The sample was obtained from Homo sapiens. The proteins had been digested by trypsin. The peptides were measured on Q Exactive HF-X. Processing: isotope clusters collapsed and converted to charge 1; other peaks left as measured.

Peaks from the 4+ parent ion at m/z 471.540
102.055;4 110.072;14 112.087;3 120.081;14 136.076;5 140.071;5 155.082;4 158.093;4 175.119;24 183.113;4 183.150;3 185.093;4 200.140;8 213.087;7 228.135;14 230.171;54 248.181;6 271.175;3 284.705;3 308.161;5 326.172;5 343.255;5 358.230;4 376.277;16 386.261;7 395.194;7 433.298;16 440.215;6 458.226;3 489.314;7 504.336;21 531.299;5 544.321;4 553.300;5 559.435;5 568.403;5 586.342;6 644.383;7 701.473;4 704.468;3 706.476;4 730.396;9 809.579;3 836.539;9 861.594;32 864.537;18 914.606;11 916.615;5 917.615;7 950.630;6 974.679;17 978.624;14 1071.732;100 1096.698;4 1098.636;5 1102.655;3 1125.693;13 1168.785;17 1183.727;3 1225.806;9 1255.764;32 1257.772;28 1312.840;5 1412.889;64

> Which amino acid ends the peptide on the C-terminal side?
Lysine, symbol K.

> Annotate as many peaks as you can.
376.28 y(1) +K[+229.1629]
433.30 y(2) +G
504.34 y(3) +A
861.59 y(4) +K[+229.1629]
974.68 y(5) +L
1071.73 y(6) +P
1168.79 y(7) +P
1225.81 y(8) +G
1312.84 y(9) +S
458.23 b(4)
213.09 b(2)-H2O
326.17 b(3)-H2O
440.22 b(4)-H2O
553.30 b(5)-H2O
102.06 a(1)
568.40 internal-PLK[+229.1629]
230.17 tag ion

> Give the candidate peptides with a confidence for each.
ETLNISGPPLK[+229.1629]AGK[+229.1629]
Probability correct: 0.99

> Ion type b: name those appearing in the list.
b4.

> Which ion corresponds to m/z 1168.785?
The signal at m/z 1168.785 is annotated y(7): the last 7 residues (PPLKAGK), charge 1+.

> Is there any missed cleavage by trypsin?
Missed after K11; count 1.

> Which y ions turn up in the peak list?
y1, y2, y3, y4, y5, y6, y7, y8 and y9.